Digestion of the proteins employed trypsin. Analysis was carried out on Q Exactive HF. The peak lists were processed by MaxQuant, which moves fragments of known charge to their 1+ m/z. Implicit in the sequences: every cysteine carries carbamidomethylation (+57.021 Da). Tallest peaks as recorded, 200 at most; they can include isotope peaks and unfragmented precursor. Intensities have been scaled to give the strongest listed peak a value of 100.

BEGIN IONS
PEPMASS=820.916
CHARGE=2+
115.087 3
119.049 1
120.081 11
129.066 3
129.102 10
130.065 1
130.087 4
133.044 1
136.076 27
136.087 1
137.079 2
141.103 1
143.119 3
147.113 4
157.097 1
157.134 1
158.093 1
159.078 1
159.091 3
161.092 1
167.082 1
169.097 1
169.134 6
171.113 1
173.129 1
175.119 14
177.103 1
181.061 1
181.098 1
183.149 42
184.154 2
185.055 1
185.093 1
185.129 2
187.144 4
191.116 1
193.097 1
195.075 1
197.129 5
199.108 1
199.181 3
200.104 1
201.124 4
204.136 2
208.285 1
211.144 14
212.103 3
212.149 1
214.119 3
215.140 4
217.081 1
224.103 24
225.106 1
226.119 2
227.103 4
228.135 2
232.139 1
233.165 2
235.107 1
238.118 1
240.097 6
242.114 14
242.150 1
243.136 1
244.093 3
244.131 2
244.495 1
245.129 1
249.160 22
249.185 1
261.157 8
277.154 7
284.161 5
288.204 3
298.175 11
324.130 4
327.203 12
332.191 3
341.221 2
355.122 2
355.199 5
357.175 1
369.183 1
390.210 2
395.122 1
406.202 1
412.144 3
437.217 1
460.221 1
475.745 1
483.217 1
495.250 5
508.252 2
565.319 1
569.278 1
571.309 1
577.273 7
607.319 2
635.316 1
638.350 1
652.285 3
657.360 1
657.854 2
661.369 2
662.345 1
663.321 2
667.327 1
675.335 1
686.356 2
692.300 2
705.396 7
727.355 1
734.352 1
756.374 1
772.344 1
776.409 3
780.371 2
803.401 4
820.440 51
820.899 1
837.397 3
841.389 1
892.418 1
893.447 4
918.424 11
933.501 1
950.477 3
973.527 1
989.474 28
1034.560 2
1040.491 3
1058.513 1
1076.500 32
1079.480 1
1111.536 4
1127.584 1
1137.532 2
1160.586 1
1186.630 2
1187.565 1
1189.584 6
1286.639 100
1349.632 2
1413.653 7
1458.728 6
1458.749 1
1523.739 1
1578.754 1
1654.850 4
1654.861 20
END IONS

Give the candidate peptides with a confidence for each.
GSPIPISPSIDTWDR (0.99)

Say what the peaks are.
175.12 [y1], 577.27 [y4], 692.30 [y5], 892.42 [y7], 989.47 [y8], 1076.50 [y9], 1189.58 [y10], 1286.64 [y11], 242.11 [b3], 355.20 [b4], 158.09 [y1-17], 635.32 [y11-17(2+)], 224.10 [b3-18], 214.12 [a3], 327.20 [a4], 298.18 [SPI internal], 159.09 [immonium W], 225.11 [b3-18+i]

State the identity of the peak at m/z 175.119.
m/z 175.119: y1, the last residue (R), charge 1+.

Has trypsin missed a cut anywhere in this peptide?
No missed sites.

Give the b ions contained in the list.
b3 and b4.

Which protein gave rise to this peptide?
Biotin carboxylase (BJF96_g3229, A0AA44WMY0), residues 1849 to 1863; number of other genes with the same peptide: 1.